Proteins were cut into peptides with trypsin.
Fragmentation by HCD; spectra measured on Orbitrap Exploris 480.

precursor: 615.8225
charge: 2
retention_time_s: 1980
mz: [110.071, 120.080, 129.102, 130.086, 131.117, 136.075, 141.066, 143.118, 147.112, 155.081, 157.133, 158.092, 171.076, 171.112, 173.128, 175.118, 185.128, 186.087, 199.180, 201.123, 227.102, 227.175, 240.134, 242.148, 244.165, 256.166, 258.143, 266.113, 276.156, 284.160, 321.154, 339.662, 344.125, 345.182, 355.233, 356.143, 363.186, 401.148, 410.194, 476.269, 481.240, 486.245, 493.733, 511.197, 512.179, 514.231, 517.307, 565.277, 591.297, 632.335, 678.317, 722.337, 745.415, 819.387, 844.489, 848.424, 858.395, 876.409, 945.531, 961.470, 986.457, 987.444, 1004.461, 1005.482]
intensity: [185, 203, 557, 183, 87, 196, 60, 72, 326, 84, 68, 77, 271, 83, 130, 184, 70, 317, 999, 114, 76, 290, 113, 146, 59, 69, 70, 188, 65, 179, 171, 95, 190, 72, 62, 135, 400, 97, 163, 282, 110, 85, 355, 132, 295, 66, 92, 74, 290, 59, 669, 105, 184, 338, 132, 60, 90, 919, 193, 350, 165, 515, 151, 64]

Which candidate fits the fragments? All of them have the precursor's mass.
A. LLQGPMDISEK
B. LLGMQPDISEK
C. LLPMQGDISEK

A; LLQGPMDISEK.

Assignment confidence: 99%
Peak assignments: y1 at 147.112, y2 at 276.156, y3 at 363.186, y4 at 476.269, y5 at 591.297, y6 at 722.337, y7 at 819.387, y7 2+ at 410.194, y8 at 876.409, y9 at 1004.461, b2 at 227.175, b3 at 355.233, y1-H2O at 129.102, y1-NH3 at 130.086, y2-H2O at 258.143, y8-H2O at 858.395, y9-H2O at 986.457, y9-NH3 at 987.444, y9-H2O 2+ at 493.733, a2 at 199.180, int(GP) at 155.081, int(QG-CO) at 158.092, int(IS-CO) at 173.128, int(QG) at 186.087, int(IS) at 201.123, int(LQ) at 242.148, int(PMD) at 344.125, int(GPMD) at 401.148